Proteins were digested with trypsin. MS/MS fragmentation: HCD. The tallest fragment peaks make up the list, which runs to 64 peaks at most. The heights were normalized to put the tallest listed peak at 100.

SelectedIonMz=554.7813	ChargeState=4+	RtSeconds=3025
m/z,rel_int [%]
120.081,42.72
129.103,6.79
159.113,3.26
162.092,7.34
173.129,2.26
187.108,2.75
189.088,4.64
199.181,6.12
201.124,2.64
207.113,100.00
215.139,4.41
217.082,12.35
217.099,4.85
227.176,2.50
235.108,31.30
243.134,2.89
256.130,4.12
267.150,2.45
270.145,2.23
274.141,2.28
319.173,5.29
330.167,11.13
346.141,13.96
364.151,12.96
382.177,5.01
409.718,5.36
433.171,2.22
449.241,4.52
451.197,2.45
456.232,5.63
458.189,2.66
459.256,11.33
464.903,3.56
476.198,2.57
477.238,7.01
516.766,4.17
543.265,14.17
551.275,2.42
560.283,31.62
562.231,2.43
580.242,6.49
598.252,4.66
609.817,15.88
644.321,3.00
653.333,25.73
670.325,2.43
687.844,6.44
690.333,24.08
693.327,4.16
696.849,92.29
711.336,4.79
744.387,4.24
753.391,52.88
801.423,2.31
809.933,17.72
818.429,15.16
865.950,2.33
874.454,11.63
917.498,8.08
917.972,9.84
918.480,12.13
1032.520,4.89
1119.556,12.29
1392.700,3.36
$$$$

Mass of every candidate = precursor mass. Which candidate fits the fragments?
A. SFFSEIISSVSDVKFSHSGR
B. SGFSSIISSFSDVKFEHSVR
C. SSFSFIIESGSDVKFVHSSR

Candidate A.

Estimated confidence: 99%
Matched peaks:
m/z 120.081: imm. F
m/z 159.113: internal SV-CO
m/z 173.129: internal IS-CO
m/z 187.108: internal SV
m/z 189.088: internal SE-CO
m/z 199.181: internal II-CO
m/z 201.124: internal IS
m/z 207.113: a(2)
m/z 215.139: internal EI-CO
m/z 217.082: internal SE
m/z 217.099: b(2)-H2O
m/z 227.176: internal II
m/z 235.108: b(2)
m/z 243.134: internal EI
m/z 256.130: internal SSV-H2O
m/z 274.141: internal SSV
m/z 319.173: y(3)
m/z 330.167: internal SEI
m/z 346.141: internal FSE-H2O
m/z 364.151: internal FSE
m/z 382.177: b(3)
m/z 409.718: y(7)++
m/z 451.197: b(4)-H2O
m/z 456.232: y(4)
m/z 459.256: y(8)++
m/z 464.903: y(13)+++
m/z 477.238: internal FSEI
m/z 516.766: y(9)++
m/z 543.265: y(5)
m/z 551.275: y(10)-H2O++
m/z 560.283: y(10)++
m/z 580.242: b(5)-H2O
m/z 598.252: b(5)
m/z 609.817: y(11)++
m/z 644.321: y(12)-H2O++
m/z 653.333: y(12)++
m/z 687.844: y(13)-H2O++
m/z 690.333: y(6)
m/z 693.327: b(6)-H2O
m/z 696.849: y(13)++
m/z 711.336: b(6)
m/z 744.387: y(14)-H2O++
m/z 753.391: y(14)++
m/z 801.423: y(15)-NH3++
m/z 809.933: y(15)++
m/z 818.429: y(7)
m/z 874.454: y(16)++
m/z 917.498: y(8)
m/z 917.972: y(17)++
m/z 918.480: y(17)++ iso1
m/z 1032.520: y(9)
m/z 1119.556: y(10)
m/z 1392.700: y(13)